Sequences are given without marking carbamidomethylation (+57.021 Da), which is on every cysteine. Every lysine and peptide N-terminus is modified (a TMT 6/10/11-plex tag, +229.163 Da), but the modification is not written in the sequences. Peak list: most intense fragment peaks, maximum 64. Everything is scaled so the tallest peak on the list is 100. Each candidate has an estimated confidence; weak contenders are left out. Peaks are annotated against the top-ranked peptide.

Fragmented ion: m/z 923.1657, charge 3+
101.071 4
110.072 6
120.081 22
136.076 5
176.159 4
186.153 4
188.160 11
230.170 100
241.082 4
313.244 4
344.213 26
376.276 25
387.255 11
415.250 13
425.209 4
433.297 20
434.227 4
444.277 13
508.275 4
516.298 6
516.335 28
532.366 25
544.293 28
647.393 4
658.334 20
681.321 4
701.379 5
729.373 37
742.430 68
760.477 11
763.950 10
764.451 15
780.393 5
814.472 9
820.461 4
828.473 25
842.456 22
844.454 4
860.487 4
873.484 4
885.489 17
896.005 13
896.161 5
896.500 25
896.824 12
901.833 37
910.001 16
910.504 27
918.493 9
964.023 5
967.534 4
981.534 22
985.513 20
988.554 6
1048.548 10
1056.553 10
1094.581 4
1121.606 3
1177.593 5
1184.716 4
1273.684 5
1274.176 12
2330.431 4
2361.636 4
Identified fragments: [(376.276, "y1"), (433.297, "y2"), (344.213, "b1"), (415.250, "b2"), (544.293, "b3"), (658.334, "b4"), (729.373, "b5"), (842.456, "b6"), (985.513, "b7"), (1056.553, "b8"), (763.950, "b10++"), (828.473, "b11++"), (910.001, "b12++"), (981.534, "b13++"), (1094.581, "b15++"), (516.335, "y3-CH4SO"), (742.430, "y5-CH4SO"), (885.489, "y6-CH4SO"), (1048.548, "y7-CH4SO"), (1177.593, "y8-CH4SO"), (387.255, "a2"), (516.298, "a3"), (701.379, "a5"), (901.833, "precursor-CH4SO+++"), (136.076, "immonium Y"), (230.170, "cleaved tag"), (764.451, "b10++ 13C"), (910.504, "b12++ 13C")]
Likeliest peptide: NAENAIE[Methyl]ALKEYE[Methyl]PEM[Oxidation]GK
Match probability: 80%
Not ruled out: NAENAIE[Methyl]ALKEYEPE[Methyl]M[Oxidation]GK (confidence 5%)
These differ only in where the modification sits.
Neutral mass: 2766.475 Da

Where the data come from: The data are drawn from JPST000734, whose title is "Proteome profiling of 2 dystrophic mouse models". The sample originates from Mus musculus. Proteins were subjected to digestion with trypsin. Measured on Q Exactive (HCD).